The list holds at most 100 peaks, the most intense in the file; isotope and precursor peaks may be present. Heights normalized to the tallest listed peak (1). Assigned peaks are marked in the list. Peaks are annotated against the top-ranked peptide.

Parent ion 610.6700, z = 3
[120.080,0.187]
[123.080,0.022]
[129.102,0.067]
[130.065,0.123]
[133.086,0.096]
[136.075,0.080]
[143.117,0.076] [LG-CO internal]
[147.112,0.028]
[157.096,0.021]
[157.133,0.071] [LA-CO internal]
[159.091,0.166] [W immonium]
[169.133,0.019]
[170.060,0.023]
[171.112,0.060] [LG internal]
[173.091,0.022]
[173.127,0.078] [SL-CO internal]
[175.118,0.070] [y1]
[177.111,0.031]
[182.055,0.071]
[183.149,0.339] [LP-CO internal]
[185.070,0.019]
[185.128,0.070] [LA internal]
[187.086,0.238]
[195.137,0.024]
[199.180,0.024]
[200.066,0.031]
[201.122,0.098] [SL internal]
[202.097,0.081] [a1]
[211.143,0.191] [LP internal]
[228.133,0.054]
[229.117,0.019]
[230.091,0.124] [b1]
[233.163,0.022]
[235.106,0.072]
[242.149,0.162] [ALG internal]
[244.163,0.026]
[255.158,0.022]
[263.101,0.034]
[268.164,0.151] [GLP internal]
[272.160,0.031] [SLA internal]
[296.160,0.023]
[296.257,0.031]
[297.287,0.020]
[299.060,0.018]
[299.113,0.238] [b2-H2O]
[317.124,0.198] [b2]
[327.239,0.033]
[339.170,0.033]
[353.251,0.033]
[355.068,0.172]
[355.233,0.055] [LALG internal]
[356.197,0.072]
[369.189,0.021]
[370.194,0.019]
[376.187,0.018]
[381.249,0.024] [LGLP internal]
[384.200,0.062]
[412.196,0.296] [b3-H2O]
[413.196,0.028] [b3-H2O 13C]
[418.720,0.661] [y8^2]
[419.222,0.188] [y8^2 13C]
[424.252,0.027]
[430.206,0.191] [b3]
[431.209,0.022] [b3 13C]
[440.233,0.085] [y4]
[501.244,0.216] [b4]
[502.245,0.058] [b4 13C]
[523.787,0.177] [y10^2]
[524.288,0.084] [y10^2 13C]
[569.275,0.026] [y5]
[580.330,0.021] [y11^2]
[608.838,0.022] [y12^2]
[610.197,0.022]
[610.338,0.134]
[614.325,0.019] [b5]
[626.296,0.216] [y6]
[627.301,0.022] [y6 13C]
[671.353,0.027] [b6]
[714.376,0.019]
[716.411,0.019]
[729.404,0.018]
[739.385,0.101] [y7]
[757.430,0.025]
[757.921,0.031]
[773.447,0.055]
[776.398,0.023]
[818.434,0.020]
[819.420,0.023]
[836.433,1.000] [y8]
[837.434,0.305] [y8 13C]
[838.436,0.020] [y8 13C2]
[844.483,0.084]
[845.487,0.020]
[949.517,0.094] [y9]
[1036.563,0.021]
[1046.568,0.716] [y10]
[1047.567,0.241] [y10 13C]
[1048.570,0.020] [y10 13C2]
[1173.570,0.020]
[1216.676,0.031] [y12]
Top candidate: [+43.0058]-WSLALGLPLPLGEHAGR
Confidence: near certain
Not ruled out: nothing close
Formula: C84H132N24O22
Backbone bonds with an ion: 14 of 16
From protein: Enhancer of mRNA-decapping protein 3 (EDC3, Q96F86)
Observed mass: 1828.988 Da

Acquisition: Organism: Homo sapiens. Recorded for this sample: run type: fraction series; strain: HEK293; material: cells; dose: 1 mg peptide; fraction: 03. Digestion enzyme: trypsin. Fragmentation = HCD.